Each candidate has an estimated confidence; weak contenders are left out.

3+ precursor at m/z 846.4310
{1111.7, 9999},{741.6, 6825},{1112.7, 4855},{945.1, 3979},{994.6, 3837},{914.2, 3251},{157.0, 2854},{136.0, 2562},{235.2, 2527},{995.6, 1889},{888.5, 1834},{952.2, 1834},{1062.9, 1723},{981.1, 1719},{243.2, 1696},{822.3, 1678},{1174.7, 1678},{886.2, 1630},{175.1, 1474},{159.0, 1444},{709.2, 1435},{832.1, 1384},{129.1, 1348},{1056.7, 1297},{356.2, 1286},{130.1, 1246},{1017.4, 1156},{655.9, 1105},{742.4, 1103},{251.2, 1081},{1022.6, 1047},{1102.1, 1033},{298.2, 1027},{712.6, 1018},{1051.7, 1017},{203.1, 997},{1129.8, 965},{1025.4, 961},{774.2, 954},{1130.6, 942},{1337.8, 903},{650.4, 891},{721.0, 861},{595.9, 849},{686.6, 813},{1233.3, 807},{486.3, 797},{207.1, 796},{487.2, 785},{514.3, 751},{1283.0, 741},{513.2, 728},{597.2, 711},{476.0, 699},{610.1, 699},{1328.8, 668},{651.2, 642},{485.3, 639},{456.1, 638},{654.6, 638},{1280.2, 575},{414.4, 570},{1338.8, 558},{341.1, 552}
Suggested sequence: TTIPHVLLTWRPAGMEEEVSDR (99%)
Molecular formula: C111H177N31O35S | Calculated mass: 2536.2744 Da | Error: -1.3 ppm | Source protein: Brefeldin A-inhibited guanine nucleotide-exchange protein 2 (Arfgef2, A2A5R2) | Protein positions: 1487-1508 | Species: Mus musculus | Precursor neutral mass: 2536.271 Da | Residues whose order the peaks leave open: H5-V6, T9-R11, P12-A13, G14-D21
What each peak is: 157.0 is y1-H2O, 159.0 is immonium W, 175.1 is y1, 203.1 is b2, 207.1 is b4^2+, 298.2 is b3-H2O, 610.1 is y11^2+, 741.6 is y19^3+, 832.1 is y14^2+, 888.5 is y15^2+, 945.1 is y16^2+, 994.6 is y17^2+ or y8, 1022.6 is b18-H2O^2+, 1051.7 is y9, 1062.9 is y18^2+, 1111.7 is y19^2+

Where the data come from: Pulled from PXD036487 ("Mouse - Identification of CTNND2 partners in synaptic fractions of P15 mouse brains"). The material is from Mus musculus. Experimental condition: strain: Swiss; material: brain synaptic membrane fraction; time: postnatal day 15. Enzyme: trypsin. Instrument: Orbitrap Fusion; fragmentation: HCD. MS2 resolution: low (0.5 m/z tolerance).